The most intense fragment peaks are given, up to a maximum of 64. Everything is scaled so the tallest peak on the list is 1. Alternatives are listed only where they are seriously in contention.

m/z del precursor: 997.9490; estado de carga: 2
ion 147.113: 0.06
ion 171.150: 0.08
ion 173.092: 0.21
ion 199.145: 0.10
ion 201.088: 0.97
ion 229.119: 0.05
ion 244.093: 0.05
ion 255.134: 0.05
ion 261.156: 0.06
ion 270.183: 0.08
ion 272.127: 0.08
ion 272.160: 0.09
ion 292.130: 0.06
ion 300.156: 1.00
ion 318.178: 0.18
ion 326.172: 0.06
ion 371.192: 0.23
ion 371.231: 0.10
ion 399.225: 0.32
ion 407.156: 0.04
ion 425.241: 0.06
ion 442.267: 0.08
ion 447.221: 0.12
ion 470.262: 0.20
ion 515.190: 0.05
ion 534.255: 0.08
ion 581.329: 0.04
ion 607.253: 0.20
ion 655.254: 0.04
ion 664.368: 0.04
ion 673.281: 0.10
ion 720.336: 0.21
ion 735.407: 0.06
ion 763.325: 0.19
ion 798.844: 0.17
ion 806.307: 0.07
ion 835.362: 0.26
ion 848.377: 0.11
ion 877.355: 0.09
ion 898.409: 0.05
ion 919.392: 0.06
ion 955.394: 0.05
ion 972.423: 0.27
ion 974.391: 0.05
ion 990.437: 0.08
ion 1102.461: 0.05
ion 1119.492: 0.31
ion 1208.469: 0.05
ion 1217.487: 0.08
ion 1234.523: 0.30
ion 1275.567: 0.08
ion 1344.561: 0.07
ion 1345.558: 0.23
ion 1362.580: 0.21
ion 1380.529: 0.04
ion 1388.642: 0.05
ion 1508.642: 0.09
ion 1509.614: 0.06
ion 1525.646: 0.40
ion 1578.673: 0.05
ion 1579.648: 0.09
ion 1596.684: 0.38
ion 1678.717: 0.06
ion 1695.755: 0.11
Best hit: AEVVAYQDFHDLC[Carbamidomethyl]EGNK, 99%
Elemental formula: C86H127N23O30S
Calculated mass: 1993.8840 Da
Precursor mass error: -0.3 ppm
Matched intensity: 85%
Measured neutral mass: 1993.883 Da
Peaks accounted for: 147.113 -> y1; 261.156 -> y2; 318.178 -> y3; 447.221 -> y4; 607.253 -> y5; 720.336 -> y6; 835.362 -> y7; 972.423 -> y8; 1119.492 -> y9; 1234.523 -> y10; 1362.580 -> y11; 1525.646 -> y12; 763.325 -> y12++; 1596.684 -> y13; 798.844 -> y13++; 1695.755 -> y14; 848.377 -> y14++; 201.088 -> b2; 300.156 -> b3; 399.225 -> b4; 470.262 -> b5; 1275.567 -> b11; 1388.642 -> b12; 955.394 -> y8-NH3; 1102.461 -> y9-NH3; 1217.487 -> y10-NH3; 1344.561 -> y11-H2O; 1345.558 -> y11-NH3; 673.281 -> y11-NH3++; 1578.673 -> y13-H2O; 1579.648 -> y13-NH3; 1678.717 -> y14-NH3; 173.092 -> a2; 272.160 -> a3; 371.231 -> a4; 442.267 -> a5; 171.150 -> internal-VV-CO; 199.145 -> internal-VV; 229.119 -> internal-EV; 244.093 -> internal-QD; 270.183 -> internal-VVA; 292.130 -> internal-YQ; 407.156 -> internal-YQD; 515.190 -> internal-DFHD

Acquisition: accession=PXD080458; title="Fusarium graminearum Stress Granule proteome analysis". organism=Fusarium graminearum. Recorded for this sample: extract: stress granule-enriched fraction. Enzyme: trypsin. Instrument for these spectra: Q Exactive.